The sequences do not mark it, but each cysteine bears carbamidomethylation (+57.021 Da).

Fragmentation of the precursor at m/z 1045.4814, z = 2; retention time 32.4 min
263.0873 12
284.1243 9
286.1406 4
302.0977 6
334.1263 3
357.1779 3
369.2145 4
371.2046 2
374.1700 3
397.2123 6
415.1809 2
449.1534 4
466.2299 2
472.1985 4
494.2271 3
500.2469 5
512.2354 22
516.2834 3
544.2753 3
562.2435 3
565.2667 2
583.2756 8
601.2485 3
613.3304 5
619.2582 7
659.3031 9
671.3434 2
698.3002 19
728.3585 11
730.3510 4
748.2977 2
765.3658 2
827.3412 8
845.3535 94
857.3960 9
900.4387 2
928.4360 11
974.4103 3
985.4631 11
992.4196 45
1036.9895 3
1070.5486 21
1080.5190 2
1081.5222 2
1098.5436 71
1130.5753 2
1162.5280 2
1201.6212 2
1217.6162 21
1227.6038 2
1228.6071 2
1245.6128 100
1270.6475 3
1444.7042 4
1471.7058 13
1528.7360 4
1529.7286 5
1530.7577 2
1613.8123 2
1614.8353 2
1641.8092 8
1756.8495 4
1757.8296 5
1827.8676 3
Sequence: DRVELDEAGIFPEGLDADE
P(correct): 99%
Modified residues: none | Formula: C89H136N22O36 | Calculated monoisotopic mass: 2088.9488 Da | Share of listed intensity explained: 87% | Cleavages seen: 15 of 18 | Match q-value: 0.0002 | Protein's organism: Myxococcus xanthus | Precursor neutral mass: 2088.948 Da | Peptide ends: one end was not made by the enzyme
Ion assignments:
  263.09 y2
  284.12 int. PEG
  286.14 int. GLD
  302.10 int. DAD
  334.13 y3
  357.18 int. GLDA
  371.20 b3
  374.17 int. FPE
  415.18 int. EGLD
  449.15 y4
  500.25 b4
  512.24 int. PEGLD
  562.24 y5
  583.28 int. PEGLDA
  601.25 y6-H2O
  613.33 b5
  619.26 y6
  728.36 b6
  748.30 y7
  827.34 y8-H2O
  845.35 y8
  857.40 b7
  900.44 a8
  928.44 b8
  974.41 y9-H2O
  985.46 b9
  992.42 y9
  1070.55 a10
  1080.52 b10-H2O
  1081.52 b10-NH3
  1098.54 b10
  1162.53 y11
  1217.62 a11
  1227.60 b11-H2O
  1228.61 b11-H2O M+1
  1245.61 b11
  1471.71 b13
  1528.74 b14
  1529.73 b14 M+1
  1613.81 a15
  1641.81 b15
  1756.85 b16
  1827.87 b17

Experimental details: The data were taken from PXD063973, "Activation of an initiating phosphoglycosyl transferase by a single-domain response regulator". The analysed material came from Myxococcus xanthus DK 1622. Experimental condition: strain: DK1622 background; material: cells. Cleaved with trypsin. Instrument used: Orbitrap Exploris 480. Fragmentation used: HCD.